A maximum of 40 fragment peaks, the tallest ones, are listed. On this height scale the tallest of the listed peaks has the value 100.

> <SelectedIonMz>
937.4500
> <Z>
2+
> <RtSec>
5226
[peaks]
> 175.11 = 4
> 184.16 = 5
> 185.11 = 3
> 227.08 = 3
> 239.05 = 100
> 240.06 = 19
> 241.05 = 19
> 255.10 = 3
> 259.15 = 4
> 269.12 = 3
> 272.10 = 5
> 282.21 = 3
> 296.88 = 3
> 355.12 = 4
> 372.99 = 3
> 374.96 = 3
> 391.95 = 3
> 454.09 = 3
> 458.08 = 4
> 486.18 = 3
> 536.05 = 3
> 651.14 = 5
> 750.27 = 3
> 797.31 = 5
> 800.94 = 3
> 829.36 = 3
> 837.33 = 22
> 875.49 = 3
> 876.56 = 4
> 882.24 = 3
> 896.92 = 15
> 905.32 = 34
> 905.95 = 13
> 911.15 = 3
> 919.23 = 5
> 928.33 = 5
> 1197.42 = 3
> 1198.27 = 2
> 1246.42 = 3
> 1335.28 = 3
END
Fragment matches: 175.11 y1, 255.10 b2-NH3, 259.15 y2-NH3, 272.10 b2, 829.36 b7
Leading candidate: RDVIESEVSYACM[Oxidation]VTR
Conf.: probable
Alternatives: nothing close
Molecular formula: C77H128N22O28S2; Monoisotopic mass: 1872.8710 Da; Mass error: +7.7 ppm; Intensity explained: 6%; Neutral mass: 1872.885 Da; Stretches of unproven order: R1-D2, V3-E7, V8-T15

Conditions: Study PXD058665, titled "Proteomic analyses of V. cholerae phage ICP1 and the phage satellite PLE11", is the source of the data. The study covers Vibrio cholerae O1 biovar El Tor str. N16961 and Vibrio phage ICP1_2006_E. Sample details: strain: ICP1_2006_Dha_E deltaCRISPR deltacas2-3; material: purified ICP1 virions; genotype: PLE-negative host; treatment: infection with ICP1_2006_Dha_E deltaCRISPR deltacas2-3 at MOI 2.5. Protease for the digest: trypsin. Note that the data were acquired on Orbitrap Fusion Lumos with HCD fragmentation. The fragment scans are low resolution (about ±0.5 m/z).